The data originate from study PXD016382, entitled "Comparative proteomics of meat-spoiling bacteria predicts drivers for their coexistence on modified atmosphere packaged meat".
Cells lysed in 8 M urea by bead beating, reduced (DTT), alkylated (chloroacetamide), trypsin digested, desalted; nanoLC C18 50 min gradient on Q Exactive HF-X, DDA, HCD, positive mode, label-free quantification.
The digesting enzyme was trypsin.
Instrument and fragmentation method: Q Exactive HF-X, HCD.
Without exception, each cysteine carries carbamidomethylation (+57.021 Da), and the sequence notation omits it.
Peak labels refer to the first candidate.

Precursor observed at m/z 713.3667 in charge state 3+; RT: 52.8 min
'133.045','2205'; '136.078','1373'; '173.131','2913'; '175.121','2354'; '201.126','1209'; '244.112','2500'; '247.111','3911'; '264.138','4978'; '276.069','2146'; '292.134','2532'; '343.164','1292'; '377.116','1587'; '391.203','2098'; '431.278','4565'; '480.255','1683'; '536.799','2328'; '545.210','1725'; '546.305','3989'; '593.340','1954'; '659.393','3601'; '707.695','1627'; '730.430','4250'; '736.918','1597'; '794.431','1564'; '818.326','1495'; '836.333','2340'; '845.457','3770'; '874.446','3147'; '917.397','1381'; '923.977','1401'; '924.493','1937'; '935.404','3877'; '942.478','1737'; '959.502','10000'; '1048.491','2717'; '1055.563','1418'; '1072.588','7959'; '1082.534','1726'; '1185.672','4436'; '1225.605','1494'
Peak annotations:
* 959.50 = y9+
* 1072.59 = y10+
* 264.14 = a2+
* 431.28 = y4+
* 1185.67 = y11+
* 730.43 = y7+
* 546.31 = y5+
* 935.40 = b8-H2O+
* 845.46 = y8+
* 659.39 = y6+
* 874.45 = y16++
* 1048.49 = b9-H2O+
* 292.13 = b2+
* 175.12 = y1+
* 836.33 = b7-H2O+
* 536.80 = y10++
* 133.05 = imm C(cam)
* 276.07 = internal CD
* 391.20 = b3+
* 593.34 = y11++
* 942.48 = y9-NH3+
* 480.26 = y9++
* 707.70 = parent-NH3+++
* 736.92 = y14++
* 377.12 = internal CDT
* 794.43 = y15++
* 1055.56 = y10-NH3+
* 923.98 = y17++
* 136.08 = imm Y
* 343.16 = internal LND
Hits:
  QYVCDTSVILNDALDAGKR [99%]
PTMs: only the fixed ones | Error: +14.4 ppm | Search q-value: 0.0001 | Protein: Adenylosuccinate synthetase (purA, A0AAW9K7M9) | Observed mass: 2137.078 Da